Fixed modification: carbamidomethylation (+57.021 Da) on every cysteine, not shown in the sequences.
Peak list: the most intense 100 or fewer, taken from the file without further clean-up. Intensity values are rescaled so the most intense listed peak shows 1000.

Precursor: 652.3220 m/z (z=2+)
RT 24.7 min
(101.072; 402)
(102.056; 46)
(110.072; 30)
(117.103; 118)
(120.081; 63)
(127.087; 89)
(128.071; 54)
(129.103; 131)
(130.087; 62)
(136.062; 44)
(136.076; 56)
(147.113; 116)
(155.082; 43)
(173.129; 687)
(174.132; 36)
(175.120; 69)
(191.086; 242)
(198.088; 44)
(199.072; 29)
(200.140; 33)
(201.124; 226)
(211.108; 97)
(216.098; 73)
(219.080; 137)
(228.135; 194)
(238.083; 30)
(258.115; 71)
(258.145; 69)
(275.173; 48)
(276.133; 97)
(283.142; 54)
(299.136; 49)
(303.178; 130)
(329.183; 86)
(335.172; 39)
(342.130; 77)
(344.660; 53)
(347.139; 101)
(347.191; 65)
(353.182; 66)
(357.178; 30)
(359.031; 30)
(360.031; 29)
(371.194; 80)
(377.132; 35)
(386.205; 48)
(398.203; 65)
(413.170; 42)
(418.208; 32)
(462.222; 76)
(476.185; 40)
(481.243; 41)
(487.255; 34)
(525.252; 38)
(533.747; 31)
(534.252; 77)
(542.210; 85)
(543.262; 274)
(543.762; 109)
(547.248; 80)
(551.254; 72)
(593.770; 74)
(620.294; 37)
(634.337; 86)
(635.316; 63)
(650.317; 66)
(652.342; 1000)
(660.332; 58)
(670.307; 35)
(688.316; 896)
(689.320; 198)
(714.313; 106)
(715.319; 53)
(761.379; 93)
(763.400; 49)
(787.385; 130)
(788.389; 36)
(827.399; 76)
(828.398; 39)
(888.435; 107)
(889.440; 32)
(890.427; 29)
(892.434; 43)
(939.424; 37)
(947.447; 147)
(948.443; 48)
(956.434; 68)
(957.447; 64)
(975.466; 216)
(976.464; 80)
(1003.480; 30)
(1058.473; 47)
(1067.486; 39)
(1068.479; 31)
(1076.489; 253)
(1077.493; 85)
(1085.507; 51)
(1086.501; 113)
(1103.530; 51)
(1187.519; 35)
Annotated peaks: {"147.113": "y1", "347.191": "y3", "462.222": "y4", "688.316": "y6", "344.660": "y6 2+", "787.385": "y7", "888.435": "y8", "975.466": "y9", "1103.530": "y10", "201.124": "b2", "329.183": "b3", "129.103": "y1-H2O", "130.087": "y1-NH3", "258.145": "y2-H2O", "670.307": "y6-H2O", "1085.507": "y10-H2O", "1086.501": "y10-NH3", "543.262": "y10-H2O 2+", "398.203": "b4-H2O", "173.129": "a2", "342.130": "int(PED)", "413.170": "int(PEDA)", "542.210": "int(PEDAE)", "101.072": "Q immonium", "102.056": "E immonium", "174.132": "a2 isotope", "543.762": "y10-H2O 2+ isotope", "689.320": "y6 isotope", "788.389": "y7 isotope", "889.440": "y8 isotope", "976.464": "y9 isotope"}
Sequence: TVQSTVPEDAEK (0.99)
PTMs: none
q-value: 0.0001
Organism: Homo sapiens
Precursor neutral mass: 1302.629 Da

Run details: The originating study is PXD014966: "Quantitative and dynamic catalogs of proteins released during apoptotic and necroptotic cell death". The sample material stems from Homo sapiens. Sample details: time: 7 h; method: label-free. Protease for the digest: trypsin. Peptides were fragmented with HCD.